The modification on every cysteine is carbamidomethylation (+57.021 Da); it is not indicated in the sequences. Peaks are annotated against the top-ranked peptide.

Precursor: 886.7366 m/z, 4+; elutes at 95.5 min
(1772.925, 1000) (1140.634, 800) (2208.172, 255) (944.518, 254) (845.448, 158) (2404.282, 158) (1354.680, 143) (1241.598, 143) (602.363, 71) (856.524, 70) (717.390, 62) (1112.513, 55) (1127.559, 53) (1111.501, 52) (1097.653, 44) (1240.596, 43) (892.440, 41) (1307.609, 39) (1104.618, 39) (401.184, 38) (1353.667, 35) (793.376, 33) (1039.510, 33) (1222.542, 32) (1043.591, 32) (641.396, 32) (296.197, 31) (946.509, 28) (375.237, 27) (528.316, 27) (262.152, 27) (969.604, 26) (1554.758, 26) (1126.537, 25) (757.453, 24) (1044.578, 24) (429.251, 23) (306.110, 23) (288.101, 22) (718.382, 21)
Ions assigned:
ion	m/z
y(2) +SR	262.152
y(3) +I	375.237
y(5) +QV	602.363
y(6) +D	717.390
y(7) +Q	845.448
y(8) +V	944.518
y(9) +V	1043.591
y(10) +P	1140.634
b(7)	757.453
b(8) +V	856.524
b(9) +I	969.604
b(10) +Q	1097.653
b(20)	2208.172
b(22) +PV	2404.282
int(VPV)	296.197
int(LPFA)	429.251
int(PFALV)	528.316
Putative IDs:
#1 SKLPFALVIQPYAALHDLDDPVPVVQDQVISR (confidence 0.90)
PTMs: none
Molecular formula: C163H259N41O47
Calculated monoisotopic mass: 3542.9137 Da
Explained intensity: 51%
Cleavages seen: 13 of 31
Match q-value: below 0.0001
Source protein: Protein transport protein SEC24 (SMACR_03493, A0A8S8ZGI0)
Location: 236-267
Organism: Sordaria macrospora
Precursor neutral mass: 3542.917 Da

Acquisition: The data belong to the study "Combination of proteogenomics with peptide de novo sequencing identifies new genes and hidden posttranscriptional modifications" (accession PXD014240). The sample derives from Sordaria macrospora. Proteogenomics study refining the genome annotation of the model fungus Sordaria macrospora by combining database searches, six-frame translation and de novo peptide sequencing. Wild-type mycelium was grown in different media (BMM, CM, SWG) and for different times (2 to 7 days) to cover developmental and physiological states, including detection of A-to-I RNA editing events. For digestion, trypsin was used.